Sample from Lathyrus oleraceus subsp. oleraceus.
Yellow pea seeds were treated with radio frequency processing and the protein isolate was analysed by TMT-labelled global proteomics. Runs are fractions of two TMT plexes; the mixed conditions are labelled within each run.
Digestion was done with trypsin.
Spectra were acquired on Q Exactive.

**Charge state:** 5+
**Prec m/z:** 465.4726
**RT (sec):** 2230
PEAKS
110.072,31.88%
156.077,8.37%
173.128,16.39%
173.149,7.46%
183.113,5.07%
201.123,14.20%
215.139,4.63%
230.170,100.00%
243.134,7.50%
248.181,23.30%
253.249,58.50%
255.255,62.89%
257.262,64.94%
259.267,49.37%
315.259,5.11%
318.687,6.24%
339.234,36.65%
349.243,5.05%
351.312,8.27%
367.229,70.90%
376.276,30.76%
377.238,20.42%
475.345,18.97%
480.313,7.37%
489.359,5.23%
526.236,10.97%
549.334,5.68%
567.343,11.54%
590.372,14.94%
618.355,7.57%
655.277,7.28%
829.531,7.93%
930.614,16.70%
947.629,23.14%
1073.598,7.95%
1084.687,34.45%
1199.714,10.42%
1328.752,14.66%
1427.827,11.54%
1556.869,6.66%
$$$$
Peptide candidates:
  (tmt)-HLSSLEVEDHK(tmt)DVK(tmt) (0.99)
Molecular formula: C94[13C]12H174N23[15N]3O31
Precursor mass error: +4.9 ppm
Intensity explained: 56%
From protein: NAP1- protein 2 (KIW84_055491, A0A9D5AJU2)
Location: 103-116
Protein's organism: Pisum sativum
Observed mass: 2322.327 Da
Stretches of unproven order: S4-L5
Marked peaks:
- 376.276: y1
- 475.345: y2
- 590.372: y3
- 947.629: y4
- 1084.687: y5
- 1199.714: y6
- 1328.752: y7
- 1427.827: y8
- 1556.869: y9
- 367.229: b1
- 480.313: b2
- 567.343: b3
- 549.334: b3-H2O
- 318.687: b4-H2O^2+
- 339.234: a1
- 173.128: internal LS-CO
- 183.113: internal LS-H2O
- 201.123: internal LS
- 215.139: internal LE-CO
- 243.134: internal LE
- 110.072: imm(H)
- 230.170: whole tag